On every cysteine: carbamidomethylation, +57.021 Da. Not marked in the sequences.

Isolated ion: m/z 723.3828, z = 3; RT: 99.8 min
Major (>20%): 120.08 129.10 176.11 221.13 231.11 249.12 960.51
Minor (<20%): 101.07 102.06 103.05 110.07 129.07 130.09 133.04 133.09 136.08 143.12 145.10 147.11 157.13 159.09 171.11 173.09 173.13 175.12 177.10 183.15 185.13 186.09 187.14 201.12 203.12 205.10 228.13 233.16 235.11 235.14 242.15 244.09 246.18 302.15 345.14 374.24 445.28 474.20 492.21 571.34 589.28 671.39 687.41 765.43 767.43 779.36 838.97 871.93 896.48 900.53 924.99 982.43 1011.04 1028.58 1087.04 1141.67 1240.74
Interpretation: FTAGDFSTTVIQNVNKAQVK
Estimated probability: 99%
Chemical formula: C96H154N26O31
Share of listed intensity explained: 73%
Order not fixed by the main ion series: S7-T8, N13-V14, N15-K16
Matched peaks:
101.07	imm. Q
120.08	imm. F
129.07	AG internal
129.10	y1-H2O
130.09	y1-NH3
145.10	TA-CO internal
147.11	y1
173.09	TA internal
173.13	TV-CO internal
201.12	TV internal
221.13	a2
228.13	QV internal
231.11	b2-H2O
235.11	FS internal
242.15	IQ internal
244.09	AGD internal
246.18	y2
249.12	b2
302.15	b3-H2O
345.14	TAGD internal
374.24	y3
445.28	y4
474.20	b5-H2O
492.21	b5
571.34	y10++
671.39	y12++
687.41	y6
765.43	y14++
838.97	y15++
896.48	y16++
900.53	y8
924.99	y17++
960.51	y18++
1011.04	y19++
1028.58	y9
1141.67	y10
1240.74	y11

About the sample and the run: Organism: Homo sapiens. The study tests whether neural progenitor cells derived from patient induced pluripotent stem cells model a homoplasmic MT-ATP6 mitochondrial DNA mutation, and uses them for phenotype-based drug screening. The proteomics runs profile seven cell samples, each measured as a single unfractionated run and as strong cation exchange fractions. Sample conditions: method: strong cation exchange fractionation; extract: strong cation exchange peptide fraction; fraction: SCX fraction X. Proteolysis: trypsin. The peptide ions were fragmented by HCD.